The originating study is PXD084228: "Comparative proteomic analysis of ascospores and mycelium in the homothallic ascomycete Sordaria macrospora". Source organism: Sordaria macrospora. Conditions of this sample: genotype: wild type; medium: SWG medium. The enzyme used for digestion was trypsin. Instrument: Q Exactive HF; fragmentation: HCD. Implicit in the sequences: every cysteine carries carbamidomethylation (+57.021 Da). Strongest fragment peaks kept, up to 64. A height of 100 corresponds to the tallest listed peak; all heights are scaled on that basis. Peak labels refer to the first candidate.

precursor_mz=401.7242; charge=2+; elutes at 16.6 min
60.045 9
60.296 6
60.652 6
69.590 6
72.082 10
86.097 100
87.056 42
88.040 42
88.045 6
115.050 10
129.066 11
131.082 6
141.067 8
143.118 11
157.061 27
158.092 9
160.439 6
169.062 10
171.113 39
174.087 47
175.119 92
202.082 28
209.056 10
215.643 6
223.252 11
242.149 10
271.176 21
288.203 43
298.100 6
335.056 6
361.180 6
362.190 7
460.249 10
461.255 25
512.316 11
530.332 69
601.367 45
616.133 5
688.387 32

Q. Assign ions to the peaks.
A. y(1) = 175.119, y(2) = 288.203, y(4) = 530.332, y(5) = 601.367, b(2) = 202.082, y(1)-NH3 = 158.092, y(2)-NH3 = 271.176, y(4)-H2O = 512.316, a(1) = 87.056, a(2) = 174.087, immonium S = 60.045, immonium L/I = 86.097

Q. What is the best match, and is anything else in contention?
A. NSAEILR
How sure: 99%
Alternative assignments: none found

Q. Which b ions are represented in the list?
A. b2.